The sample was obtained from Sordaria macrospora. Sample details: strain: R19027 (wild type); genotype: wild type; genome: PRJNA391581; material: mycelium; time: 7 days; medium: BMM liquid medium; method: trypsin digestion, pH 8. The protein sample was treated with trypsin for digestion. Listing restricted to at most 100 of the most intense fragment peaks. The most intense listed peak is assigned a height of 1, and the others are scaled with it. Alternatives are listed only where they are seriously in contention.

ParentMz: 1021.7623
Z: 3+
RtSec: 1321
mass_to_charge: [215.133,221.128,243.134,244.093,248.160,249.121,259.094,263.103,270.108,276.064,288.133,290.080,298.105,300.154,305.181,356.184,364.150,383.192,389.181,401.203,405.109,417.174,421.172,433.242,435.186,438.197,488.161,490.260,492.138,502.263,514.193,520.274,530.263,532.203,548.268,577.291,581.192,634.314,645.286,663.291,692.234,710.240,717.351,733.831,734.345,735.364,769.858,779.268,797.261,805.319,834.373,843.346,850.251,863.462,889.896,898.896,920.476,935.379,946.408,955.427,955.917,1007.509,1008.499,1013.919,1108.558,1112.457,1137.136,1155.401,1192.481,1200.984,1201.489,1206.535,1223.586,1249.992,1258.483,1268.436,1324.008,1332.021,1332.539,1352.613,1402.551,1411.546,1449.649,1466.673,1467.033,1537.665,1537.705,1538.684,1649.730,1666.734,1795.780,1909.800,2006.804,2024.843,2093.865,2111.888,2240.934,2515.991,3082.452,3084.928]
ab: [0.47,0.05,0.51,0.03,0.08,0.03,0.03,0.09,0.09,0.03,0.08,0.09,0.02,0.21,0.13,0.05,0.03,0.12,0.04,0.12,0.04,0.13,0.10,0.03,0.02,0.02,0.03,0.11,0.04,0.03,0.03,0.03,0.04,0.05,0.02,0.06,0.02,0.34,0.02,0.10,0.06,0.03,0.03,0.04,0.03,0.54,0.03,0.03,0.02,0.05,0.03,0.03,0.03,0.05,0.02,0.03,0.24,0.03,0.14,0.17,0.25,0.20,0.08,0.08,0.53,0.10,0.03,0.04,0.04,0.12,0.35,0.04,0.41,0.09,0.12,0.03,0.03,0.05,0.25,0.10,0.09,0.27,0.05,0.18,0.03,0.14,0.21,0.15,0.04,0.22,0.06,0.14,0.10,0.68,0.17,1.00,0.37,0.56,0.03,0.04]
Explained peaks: y2 +TK (248.160), y3 +G (305.181), y4 +Q (433.242), y5 +G (490.260), y6 +S (577.291), y7 +G (634.314), y8 +T (735.364), y9 +K (863.462), y10 +G (920.476), y11 +S (1007.509), y12 +T (1108.558), y13 +D (1223.586), y14 +E (1352.613), y15 +N (1466.673), y15++ (733.831), y16 +A (1537.705), y17 +E (1666.734), y18 +E (1795.780), y19++ +N (955.427), y20 +N(deam) (2024.843), y21 +S (2111.888), y22 +E (2240.934), y23++ +C(cam) (1200.984), y24 +D (2515.991), y24++ (1258.483), y25++ +F (1332.021), b2 +IE (243.134), b3 +G (300.154), b4 +T (401.203), b5 +F (548.268), b6 +D (663.291), y8-H2O (717.351), y15-NH3 (1449.649), y17-NH3 (1649.730), y18-NH3++ (889.896), y19-H2O++ (946.408), y21-H2O (2093.865), y22-NH3++ (1112.457), y23-NH3++ (1192.481), y24-NH3++ (1249.992), y27-NH3++ (1402.551), b4-H2O (383.192), b5-H2O (530.263), b6-H2O (645.286), b7-H2O (805.319), a5 (520.274), TF-CO internal (221.128), NE internal (244.093), TF internal (249.121), EE internal (259.094), FD internal (263.103), DC(cam) internal (276.064), C(cam)E internal (290.080), TFD internal (364.150), DC(cam)E internal (405.109), GTFD internal (421.172), EGTF internal (435.186), N(deam)NEE internal (488.161), DC(cam)ES internal (492.138)
Best hit: IEGTFDC(cam)ESN(deam)NEEANEDTSGKTGSGQGTK (65%); or IEGTFDC(cam)ESNN(deam)EEANEDTSGKTGSGQGTK (25%)
Protein: Uncharacterized protein (SMACR_05542, A0A8S9A1P9)
Location: 347-375
Measured neutral mass: 3062.265 Da